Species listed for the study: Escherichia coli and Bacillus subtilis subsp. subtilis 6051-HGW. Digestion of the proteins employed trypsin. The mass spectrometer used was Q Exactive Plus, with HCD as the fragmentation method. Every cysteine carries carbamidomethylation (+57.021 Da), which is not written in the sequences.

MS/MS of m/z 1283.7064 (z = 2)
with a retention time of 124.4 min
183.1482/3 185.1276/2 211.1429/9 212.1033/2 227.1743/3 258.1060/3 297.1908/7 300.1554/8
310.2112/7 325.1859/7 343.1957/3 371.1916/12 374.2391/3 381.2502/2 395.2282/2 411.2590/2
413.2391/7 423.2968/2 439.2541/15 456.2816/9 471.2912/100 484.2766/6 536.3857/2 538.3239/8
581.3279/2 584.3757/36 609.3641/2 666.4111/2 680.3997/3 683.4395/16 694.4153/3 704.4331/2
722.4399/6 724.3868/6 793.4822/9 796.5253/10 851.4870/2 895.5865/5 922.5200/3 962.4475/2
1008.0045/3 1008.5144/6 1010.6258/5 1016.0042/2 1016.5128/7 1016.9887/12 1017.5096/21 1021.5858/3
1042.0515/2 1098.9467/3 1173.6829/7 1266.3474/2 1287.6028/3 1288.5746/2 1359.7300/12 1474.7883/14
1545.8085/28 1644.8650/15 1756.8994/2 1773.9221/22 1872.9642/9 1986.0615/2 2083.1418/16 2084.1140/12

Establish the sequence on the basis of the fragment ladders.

Neutral mass 2565.398 Da (precursor m/z 1283.7064, 2+).

Take water plus a proton (19.018) as the start and read the y series from the C-terminus:
y 374.2391: +355.2213 = a gap (residues unknown)
y 471.2912: +97.0521 = P
y 584.3757: +113.0845 = L/I
y 683.4395: +99.0638 = V
y 796.5253: +113.0858 = L/I
y 895.5865: +99.0612 = V
y 1010.6258: +115.0393 = D
y 1173.6829: +163.0571 = Y
y 1359.7300: +186.0471 = a gap that fits A + D, or E + G (order open)
y 1545.8085: +186.0785 = a gap that fits W, or A + D, or E + G (order open)
y 1644.8650: +99.0565 = V
y 1773.9221: +129.0571 = E
y 1986.0615: +212.1394 = a gap that fits L/I + V (order open)
Step from the last y ion to MH+: 580.34 = a gap (residues unknown)

The b series is read from the N-terminus and starts from a proton (1.007):
b2 227.1743: +226.1670 = perhaps L/I + L/I
b 413.2391: +186.0648 = a gap that fits W, or A + D, or E + G (order open)
b 484.2766: +71.0375 = A
b 581.3279: +97.0513 = P
b 694.4153: +113.0874 = L/I
b 793.4822: +99.0669 = V
b 922.5200: +129.0378 = E
b 1021.5858: +99.0658 = V

Partial sequence: [226.1670][186.0648]APLVEV[186.0785][186.0471]YDVLVLP[355.2213]. Each L may be isoleucine.

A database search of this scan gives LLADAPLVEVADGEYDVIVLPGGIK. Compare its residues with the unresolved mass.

226.1670: LL, 226.168 by calculation
186.0648: AD, 186.064 by calculation
186.0785: AD, 186.064 by calculation
186.0471: GE, 186.064 by calculation
355.2213: GGIK, 355.222 by calculation
Its calculated mass is 2565.394 Da, and the precursor gives 2565.398.

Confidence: 0.99
Fragment matches:
- 183.15: PL-CO internal
- 185.13: LA internal
- 211.14: PL internal
- 212.10: PGG internal
- 227.17: b2
- 258.11: ADA internal
- 300.16: LAD internal
- 310.21: PLV internal
- 325.19: LPGG internal
- 371.19: LADA internal
- 374.24: y4
- 381.25: APLV internal
- 395.23: b4-H2O
- 413.24: b4
- 423.30: IVLP internal
- 439.25: PLVE internal
- 456.28: a5
- 471.29: y5
- 484.28: b5
- 538.32: PLVEV internal
- 581.33: b6
- 584.38: y6
- 666.41: y7-NH3
- 683.44: y7
- 694.42: b7
- 793.48: b8
- 796.53: y8
- 895.59: y9
- 922.52: b9
- 1010.63: y10
- 1021.59: b10
- 1042.05: y20 2+
- 1173.68: y11
- 1359.73: y13
- 1474.79: y14
- 1545.81: y15
- 1644.87: y16
- 1756.90: y17-NH3
- 1773.92: y17
- 1872.96: y18
- 1986.06: y19
- 2083.14: y20